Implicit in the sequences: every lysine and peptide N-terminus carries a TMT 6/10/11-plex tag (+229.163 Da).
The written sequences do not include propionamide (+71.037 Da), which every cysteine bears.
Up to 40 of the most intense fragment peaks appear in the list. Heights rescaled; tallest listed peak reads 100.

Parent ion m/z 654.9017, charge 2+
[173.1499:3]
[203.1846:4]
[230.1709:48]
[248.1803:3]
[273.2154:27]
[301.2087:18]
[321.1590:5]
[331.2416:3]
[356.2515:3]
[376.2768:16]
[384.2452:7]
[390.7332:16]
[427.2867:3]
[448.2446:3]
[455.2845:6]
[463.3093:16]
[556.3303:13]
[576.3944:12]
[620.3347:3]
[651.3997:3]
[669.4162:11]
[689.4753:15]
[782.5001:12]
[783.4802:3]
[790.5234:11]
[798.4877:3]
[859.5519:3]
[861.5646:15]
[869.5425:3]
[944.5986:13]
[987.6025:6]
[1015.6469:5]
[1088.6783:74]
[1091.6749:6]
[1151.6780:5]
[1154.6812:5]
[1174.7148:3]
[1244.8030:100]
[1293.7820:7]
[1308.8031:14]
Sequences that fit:
#1 AM(+15.99)ATLLSK [0.99]
Modifications: oxidation on M2
Chemical formula: C52[13C]8H107N11[15N]2O16S
Precursor error: -0.0 ppm
Backbone bonds with an ion: 7 of 7
Taxon: Mus musculus
Fragment annotation:
cleaved tag	230.1709
a1	273.2154
b1	301.2087
y2	463.3093
y1	376.2768
y6	861.5646
y4	689.4753
precursor	1308.8031
y7-CH4SO	944.5986
b4-CH4SO	556.3303
y3	576.3944
b6-CH4SO	782.5001
b5-CH4SO	669.4162
y5	790.5234
b2-CH4SO	384.2452
b3-CH4SO	455.2845
b4	620.3347
b2	448.2446

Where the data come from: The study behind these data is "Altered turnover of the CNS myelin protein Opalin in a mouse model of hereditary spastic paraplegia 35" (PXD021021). Biological source: Mus musculus. Sample details: material: brain myelin; mixed conditions: wild type and FA2H knockout at 6, 13 and 17 months. Peptides were generated by digestion with trypsin. Analysis was carried out on LTQ Orbitrap Velos. Multiply charged fragments may be listed at their singly charged m/z, since the data were charge-deconvoluted.